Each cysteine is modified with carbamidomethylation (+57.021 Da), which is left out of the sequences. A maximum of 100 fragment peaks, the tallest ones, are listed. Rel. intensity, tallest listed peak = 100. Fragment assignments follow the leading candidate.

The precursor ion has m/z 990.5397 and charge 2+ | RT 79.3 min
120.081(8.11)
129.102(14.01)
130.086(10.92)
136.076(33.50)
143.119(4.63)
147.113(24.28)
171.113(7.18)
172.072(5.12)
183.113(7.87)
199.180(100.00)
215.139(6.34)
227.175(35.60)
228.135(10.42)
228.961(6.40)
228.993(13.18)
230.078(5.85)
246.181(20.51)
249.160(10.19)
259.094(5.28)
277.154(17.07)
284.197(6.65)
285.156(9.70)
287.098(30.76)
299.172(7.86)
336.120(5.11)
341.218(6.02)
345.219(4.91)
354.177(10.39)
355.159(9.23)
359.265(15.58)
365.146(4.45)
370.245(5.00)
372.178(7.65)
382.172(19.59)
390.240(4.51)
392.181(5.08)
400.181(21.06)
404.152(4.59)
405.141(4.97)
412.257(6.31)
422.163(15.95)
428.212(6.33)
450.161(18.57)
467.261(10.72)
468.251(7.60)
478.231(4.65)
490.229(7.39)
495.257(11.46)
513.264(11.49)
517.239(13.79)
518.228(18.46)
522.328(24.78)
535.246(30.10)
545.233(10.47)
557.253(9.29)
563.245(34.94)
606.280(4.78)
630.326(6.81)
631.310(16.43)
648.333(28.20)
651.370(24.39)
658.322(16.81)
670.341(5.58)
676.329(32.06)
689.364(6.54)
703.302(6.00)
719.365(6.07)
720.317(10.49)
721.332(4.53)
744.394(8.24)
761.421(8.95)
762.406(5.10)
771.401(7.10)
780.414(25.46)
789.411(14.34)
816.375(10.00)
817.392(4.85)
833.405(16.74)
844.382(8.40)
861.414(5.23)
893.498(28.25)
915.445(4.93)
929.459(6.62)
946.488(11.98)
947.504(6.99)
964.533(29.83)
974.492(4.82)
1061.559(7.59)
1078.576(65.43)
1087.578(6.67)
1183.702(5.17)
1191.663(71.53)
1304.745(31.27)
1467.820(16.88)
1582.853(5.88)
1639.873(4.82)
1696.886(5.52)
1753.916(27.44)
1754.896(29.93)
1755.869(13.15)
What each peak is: 147.113 y1 | 246.181 y2 | 359.265 y3 | 522.328 y4 | 651.370 y5 | 780.414 y6 | 893.498 y7 | 964.533 y8 | 1078.576 y9 | 1191.663 y10 | 1304.745 y11 | 1467.820 y12 | 1639.873 y14 | 1696.886 y15 | 1753.916 y16 | 227.175 b2 | 284.197 b3 | 341.218 b4 | 513.264 b6 | 676.329 b7 | 789.411 b8 | 1087.578 b11 | 129.102 y1-18 | 130.086 y1-17 | 762.406 y6-18 | 947.504 y8-17 | 1061.559 y9-17 | 495.257 b6-18 | 658.322 b7-18 | 771.401 b8-18 | 199.180 a2 | 648.333 a7 | 761.421 a8 | 143.119 internal LG-28 | 171.113 internal LG | 172.072 internal GGG | 228.135 internal LN | 230.078 internal GGD | 249.160 internal YL-28 | 259.094 internal EE | 277.154 internal YL | 285.156 internal LGGG | 287.098 internal GGGD | 299.172 internal LNA | 336.120 internal GDY | 372.178 internal LEE | 390.240 internal YLL | 392.181 internal DYL | 412.257 internal LLNA | 428.212 internal NALE | 136.076 immonium Y
Peptide: ILGGGDYLLNALEEYLVK
Certainty: 99%
Other contenders: nothing close
Mods: none
Formula: C92H146N20O28
Measured neutral mass: 1979.065 Da

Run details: Experimental condition: organism: Metallosphaera javensis; material: whole cells; treatment: none (host monoculture). Proteins were proteolysed with trypsin. The spectra come from Orbitrap Exploris 480, and fragmentation was by HCD.